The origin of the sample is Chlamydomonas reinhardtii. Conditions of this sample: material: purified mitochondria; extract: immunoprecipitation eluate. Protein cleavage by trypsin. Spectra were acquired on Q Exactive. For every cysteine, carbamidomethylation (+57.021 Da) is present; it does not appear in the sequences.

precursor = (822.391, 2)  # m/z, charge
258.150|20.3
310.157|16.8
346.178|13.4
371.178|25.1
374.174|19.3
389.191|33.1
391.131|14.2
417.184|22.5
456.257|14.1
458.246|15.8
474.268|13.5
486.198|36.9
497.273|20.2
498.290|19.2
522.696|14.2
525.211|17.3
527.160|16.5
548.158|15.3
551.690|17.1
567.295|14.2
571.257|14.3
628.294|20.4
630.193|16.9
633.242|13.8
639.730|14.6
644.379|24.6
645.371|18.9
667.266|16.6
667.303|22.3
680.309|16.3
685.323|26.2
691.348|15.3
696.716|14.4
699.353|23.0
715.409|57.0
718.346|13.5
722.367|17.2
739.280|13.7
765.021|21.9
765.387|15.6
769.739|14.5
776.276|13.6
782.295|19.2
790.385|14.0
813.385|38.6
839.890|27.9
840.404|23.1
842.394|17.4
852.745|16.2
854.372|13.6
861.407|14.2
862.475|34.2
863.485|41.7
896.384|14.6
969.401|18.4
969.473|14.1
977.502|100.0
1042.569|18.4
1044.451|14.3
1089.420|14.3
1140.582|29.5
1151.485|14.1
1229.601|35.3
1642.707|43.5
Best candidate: MDGLSYDFAAVQAQK (near certain)
Modified residues: none; Elemental formula: C72H110N18O24S; Calculated monoisotopic mass: 1642.7661 Da; Bonds covered: 8 of 14; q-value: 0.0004
Annotated peaks: y4 (474.268); y6 (644.379); y7 (715.409); y8 (862.475); y9 (977.502); y10 (1140.582); y13^2 (699.353); b4 (417.184); b6 (667.266); b7 (782.295); y2-17 (258.150); y4-18 (456.257); b5-18 (486.198); p-18^2 (813.385)